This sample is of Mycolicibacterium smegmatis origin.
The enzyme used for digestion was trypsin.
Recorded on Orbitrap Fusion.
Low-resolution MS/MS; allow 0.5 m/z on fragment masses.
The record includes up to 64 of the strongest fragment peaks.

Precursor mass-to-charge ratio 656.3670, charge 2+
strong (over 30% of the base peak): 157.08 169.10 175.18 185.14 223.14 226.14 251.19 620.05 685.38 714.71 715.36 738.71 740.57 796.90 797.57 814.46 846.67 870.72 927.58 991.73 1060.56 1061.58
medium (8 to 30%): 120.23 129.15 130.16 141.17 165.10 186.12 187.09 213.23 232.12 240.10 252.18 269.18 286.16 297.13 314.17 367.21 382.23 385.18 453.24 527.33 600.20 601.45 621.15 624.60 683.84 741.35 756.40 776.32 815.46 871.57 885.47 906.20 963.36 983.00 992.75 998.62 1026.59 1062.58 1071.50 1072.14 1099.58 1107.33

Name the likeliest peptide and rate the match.
EGVVLVDQSPIR
Certainty: high

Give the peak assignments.
y1-H2O+ = 157.08; b2-H2O+ = 169.10; y1+ = 175.18; b2+ = 187.09; b3+ = 286.16; b4-H2O+ = 367.21; b4+ or y3+ = 385.18; y6+ = 715.36; y7+ = 814.46; y7+ iso1 = 815.46; y8+ = 927.58; y9+ = 1026.59

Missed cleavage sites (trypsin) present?
It has none.

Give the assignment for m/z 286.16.
mz=286.16; ion=b3+; description=the first 3 residues (EGV), charge 1+